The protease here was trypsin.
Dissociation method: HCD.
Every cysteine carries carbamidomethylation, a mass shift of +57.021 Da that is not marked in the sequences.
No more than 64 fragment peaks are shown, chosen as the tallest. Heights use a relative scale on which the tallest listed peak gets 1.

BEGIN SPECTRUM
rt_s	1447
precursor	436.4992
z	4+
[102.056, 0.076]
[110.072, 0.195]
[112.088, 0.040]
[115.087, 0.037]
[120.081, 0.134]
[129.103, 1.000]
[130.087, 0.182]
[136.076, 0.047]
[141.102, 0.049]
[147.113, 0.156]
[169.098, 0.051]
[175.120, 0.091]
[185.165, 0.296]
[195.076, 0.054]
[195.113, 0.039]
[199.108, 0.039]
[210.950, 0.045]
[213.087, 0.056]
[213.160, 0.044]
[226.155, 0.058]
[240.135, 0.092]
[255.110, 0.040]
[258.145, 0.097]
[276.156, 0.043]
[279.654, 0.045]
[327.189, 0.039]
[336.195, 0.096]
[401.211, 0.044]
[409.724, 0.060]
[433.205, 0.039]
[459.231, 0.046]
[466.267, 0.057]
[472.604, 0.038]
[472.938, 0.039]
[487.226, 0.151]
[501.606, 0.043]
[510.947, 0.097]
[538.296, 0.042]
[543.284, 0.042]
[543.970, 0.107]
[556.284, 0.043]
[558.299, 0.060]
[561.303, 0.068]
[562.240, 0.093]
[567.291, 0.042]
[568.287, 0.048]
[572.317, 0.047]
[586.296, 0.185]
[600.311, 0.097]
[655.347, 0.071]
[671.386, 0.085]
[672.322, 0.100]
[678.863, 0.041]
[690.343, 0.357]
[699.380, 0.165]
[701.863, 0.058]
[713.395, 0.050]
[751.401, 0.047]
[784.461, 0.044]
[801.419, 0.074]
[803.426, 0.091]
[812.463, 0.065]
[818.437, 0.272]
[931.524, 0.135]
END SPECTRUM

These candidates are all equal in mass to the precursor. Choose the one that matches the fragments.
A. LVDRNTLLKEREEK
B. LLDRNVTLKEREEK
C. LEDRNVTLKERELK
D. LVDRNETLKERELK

A (LVDRNTLLKEREEK). Tally of matched b and y ions: 14 for A, 10 for B, 2 for C and 5 for D.

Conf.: very strong
Assignments:
102.06  imm(E)
112.09  imm(R-NH3)
129.10  y_1-H2O+
130.09  y_1-NH3+
147.11  y_1+
185.17  a_2+
213.16  b_2+
258.15  y_2-H2O+
276.16  y_2+
401.21  y_6-NH3++
409.72  y_6++
466.27  y_7++
472.60  y_11+++
472.94  y_11+++ iso1
487.23  int. DRNT
510.95  y_12+++
543.97  y_13+++
561.30  y_4+
671.39  a_6+
690.34  y_5+
699.38  b_6+
801.42  y_6-NH3+
812.46  b_7+
818.44  y_6+
931.52  y_7+